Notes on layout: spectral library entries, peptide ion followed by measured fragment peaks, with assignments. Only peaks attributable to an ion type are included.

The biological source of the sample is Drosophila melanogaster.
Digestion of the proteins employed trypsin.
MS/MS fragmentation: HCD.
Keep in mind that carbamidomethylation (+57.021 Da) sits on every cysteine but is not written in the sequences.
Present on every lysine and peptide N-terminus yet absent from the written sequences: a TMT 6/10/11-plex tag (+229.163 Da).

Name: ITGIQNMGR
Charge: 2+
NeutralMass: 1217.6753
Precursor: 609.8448
msms:
  112.087: 12  # imm R-NH3
  158.093: 21  # y1-NH3+
  175.119: 39  # y1+
  215.114: 14  # y2-NH3+
  218.096: 6  # int(NM-CO)
  230.170: 100  # cleaved tag
  232.141: 8  # y2+
  243.109: 10  # int(QN)
  246.091: 4  # int(NM)
  272.161: 5  # int(TGI)
  315.260: 27  # a1+
  343.255: 22  # b1+
  346.155: 8  # y3-NH3+
  363.181: 7  # y3+
  374.150: 4  # int(QNM)
  400.220: 5  # int(TGIQ)
  444.303: 11  # b2+
  460.198: 11  # y4-NH3+
  477.225: 7  # y4+
  501.325: 44  # b3+
  586.414: 17  # a4+
  588.257: 6  # y5-NH3+
  600.841: 5  # precursor-H2O++
  605.283: 9  # y5+
  614.409: 43  # b4+
  714.474: 6  # a5+
  718.369: 4  # y6+
  742.468: 32  # b5+
  775.390: 19  # y7+
  839.486: 4  # b6-NH3+
  856.511: 26  # b6+
  858.429: 3  # y8-H2O+
  859.409: 4  # y8-NH3+
  876.437: 54  # y8+
  987.551: 4  # b7+
Confidence: confident, 99%

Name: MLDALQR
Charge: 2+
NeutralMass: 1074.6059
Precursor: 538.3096
msms:
  101.071: 12  # imm Q
  112.087: 7  # imm R-NH3
  158.093: 14  # y1-NH3+
  175.119: 53  # y1+
  230.170: 55  # cleaved tag
  286.151: 18  # y2-NH3+
  300.155: 16  # int(LDA)
  303.178: 5  # y2+
  333.215: 14  # a1+
  361.210: 20  # b1+
  399.235: 6  # y3-NH3+
  474.295: 9  # b2+
  487.299: 46  # y4+
  589.322: 100  # b3+
  632.365: 7  # a4+
  660.360: 27  # b4+
  715.411: 4  # y6+
  745.448: 5  # a5+
  773.446: 4  # b5+
Confidence: confident, 99%